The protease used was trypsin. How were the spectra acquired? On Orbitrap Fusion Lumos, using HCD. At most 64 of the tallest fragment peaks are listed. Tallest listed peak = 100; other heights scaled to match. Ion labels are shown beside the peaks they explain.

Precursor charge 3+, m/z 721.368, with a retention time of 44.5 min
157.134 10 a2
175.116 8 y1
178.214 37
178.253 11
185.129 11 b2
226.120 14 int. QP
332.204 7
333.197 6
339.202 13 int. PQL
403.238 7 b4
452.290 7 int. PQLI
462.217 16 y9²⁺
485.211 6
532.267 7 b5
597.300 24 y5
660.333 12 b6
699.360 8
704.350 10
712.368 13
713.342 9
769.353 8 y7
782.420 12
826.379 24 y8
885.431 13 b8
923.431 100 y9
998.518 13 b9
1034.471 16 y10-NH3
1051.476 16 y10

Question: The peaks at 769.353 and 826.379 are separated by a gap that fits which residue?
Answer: They sit 57.026 apart, and that matches glycine (G) (residue mass 57.021).

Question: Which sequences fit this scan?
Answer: ALFAEQPQLIQPGGN[Deamidated]AYTSR, probability 0.98

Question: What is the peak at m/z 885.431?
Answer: m/z 885.431 is assigned as b8, that is, the first 8 residues (ALFAEQPQ), charge 1+.